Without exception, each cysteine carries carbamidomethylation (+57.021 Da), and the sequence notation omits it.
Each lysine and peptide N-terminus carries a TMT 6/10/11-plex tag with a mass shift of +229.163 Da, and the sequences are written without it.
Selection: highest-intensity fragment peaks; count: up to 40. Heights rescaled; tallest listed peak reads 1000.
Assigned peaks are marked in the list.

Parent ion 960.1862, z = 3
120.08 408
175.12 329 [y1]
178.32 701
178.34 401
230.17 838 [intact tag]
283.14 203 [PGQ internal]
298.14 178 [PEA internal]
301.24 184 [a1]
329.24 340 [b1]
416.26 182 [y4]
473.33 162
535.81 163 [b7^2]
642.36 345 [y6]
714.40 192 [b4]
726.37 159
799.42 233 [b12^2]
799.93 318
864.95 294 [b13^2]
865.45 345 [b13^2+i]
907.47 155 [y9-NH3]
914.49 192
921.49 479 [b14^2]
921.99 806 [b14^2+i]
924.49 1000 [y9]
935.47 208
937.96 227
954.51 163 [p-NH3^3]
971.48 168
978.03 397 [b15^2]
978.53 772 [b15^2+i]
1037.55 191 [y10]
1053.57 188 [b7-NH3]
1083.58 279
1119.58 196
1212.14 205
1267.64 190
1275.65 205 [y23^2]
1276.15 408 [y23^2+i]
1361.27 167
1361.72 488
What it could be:
1) VQQELSRPGMLEMLLPGQPEAVAR (90%)
Mods: only the fixed ones | Chemical formula: C122[13C]4H213N34[15N]O37S2 | Calculated monoisotopic mass: 2877.5408 Da | Precursor error: -1.4 ppm | Share of listed intensity explained: 66% | Neutral mass: 2877.537 Da | Order not fixed by the main ion series: Q2-E4, L5-R7, P8-E12, P16-Q18, P19-E20, A21-A23

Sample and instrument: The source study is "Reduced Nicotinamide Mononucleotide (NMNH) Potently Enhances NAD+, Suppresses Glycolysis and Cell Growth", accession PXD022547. The biological material was derived from Homo sapiens. Sample details: material: cultured cells. The proteins underwent trypsin digestion. Data were collected with HCD fragmentation on Orbitrap Fusion Lumos.